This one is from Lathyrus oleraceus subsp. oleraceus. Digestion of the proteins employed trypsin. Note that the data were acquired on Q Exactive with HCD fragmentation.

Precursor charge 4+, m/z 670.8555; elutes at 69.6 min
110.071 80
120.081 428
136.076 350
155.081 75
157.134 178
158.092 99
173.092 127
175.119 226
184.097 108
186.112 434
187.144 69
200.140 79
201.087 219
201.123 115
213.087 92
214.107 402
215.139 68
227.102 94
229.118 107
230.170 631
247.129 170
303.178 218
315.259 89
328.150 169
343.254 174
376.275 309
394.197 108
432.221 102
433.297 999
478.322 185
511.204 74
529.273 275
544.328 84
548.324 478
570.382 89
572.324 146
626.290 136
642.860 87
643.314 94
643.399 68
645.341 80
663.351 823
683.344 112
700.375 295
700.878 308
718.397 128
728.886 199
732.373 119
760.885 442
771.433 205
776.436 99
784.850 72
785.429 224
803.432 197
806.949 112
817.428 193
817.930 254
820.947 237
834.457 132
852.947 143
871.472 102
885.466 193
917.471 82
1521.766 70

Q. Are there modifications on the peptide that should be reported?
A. Modified: yes (a TMT 6/10/11-plex tag on the N-terminus, oxidation on M3 and a TMT 6/10/11-plex tag on K20).

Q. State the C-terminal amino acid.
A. Residue: lysine (K).

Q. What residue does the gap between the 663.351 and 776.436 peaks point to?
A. Gap of 113.085 observed, consistent with residue mass 113.084 for leucine or isoleucine (L/I).

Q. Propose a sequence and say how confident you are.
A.
#1 [TMT6plex]-LYM[Oxidation]EARPLEDGLAEAIDDGK[TMT6plex], probability 0.99

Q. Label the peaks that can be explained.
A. 136.076 -> immonium Y | 230.170 -> cleaved tag | 315.259 -> a1 | 343.254 -> b1 | 376.275 -> y1 | 433.297 -> y2 | 478.322 -> a2 | 548.324 -> y3 | 645.341 -> y4-H2O | 663.351 -> y4 | 718.397 -> b4-CH4SO | 732.373 -> b10²⁺ | 760.885 -> b11²⁺ | 776.436 -> y5 | 817.428 -> b12²⁺ | 817.930 -> b12²⁺ M+1 | 852.947 -> b13²⁺ | 917.471 -> b14²⁺